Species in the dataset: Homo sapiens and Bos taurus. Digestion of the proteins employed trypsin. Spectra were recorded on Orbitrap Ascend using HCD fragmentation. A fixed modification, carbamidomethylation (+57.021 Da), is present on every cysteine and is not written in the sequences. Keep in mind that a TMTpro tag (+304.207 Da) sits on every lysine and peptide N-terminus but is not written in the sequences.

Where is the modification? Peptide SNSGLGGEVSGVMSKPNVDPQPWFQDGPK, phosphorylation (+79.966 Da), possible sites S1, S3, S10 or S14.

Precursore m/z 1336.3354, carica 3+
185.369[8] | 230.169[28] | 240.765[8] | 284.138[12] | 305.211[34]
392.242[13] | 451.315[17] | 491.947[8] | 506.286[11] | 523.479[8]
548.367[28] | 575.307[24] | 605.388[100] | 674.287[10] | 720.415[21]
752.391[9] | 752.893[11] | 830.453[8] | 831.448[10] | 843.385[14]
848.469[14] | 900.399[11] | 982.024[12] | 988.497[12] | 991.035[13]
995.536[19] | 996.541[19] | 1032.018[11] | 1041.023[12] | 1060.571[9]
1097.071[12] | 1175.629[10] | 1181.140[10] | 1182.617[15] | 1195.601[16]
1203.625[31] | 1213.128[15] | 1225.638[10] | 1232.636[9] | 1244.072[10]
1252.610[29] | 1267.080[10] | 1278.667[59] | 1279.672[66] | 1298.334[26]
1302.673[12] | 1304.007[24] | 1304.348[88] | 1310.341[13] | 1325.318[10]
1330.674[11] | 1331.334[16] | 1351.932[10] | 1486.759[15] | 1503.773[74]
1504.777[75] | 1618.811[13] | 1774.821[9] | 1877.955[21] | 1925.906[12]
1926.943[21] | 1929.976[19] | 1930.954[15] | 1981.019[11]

The site that agrees with b1 at 392.242 and b2 at 506.286 is S3 and not S1. The evidence from b5 at 843.385 and b6 at 900.399 fits S3 and not S10. Localization to S3 is in line with b5 at 843.385 and b6 at 900.399; localization to S14 is not. The residue carrying it is S3: SNS[Phospho]GLGGEVSGVMSKPNVDPQPWFQDGPK.

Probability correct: 99%
Peak annotations: 284.138 -> int PW, 305.211 -> cleaved tag, 392.242 -> b1, 451.315 -> y1, 506.286 -> b2, 548.367 -> y2, 575.307 -> b3-H3PO4, 605.388 -> y3, 674.287 -> int PWFQD, 720.415 -> y4, 752.391 -> y10²⁺, 752.893 -> y10²⁺ M+1, 830.453 -> y5-H2O, 831.448 -> y5-NH3, 843.385 -> b5, 848.469 -> y5, 900.399 -> b6, 988.497 -> b8-H3PO4, 991.035 -> b15-H3PO4²⁺, 995.536 -> y6, 996.541 -> y6 M+1, 1181.140 -> y15²⁺, 1203.625 -> b19-H3PO4²⁺, 1252.610 -> b19²⁺, 1278.667 -> y8, 1279.672 -> y8 M+1, 1486.759 -> y10-NH3, 1503.773 -> y10, 1504.777 -> y10 M+1, 1618.811 -> y11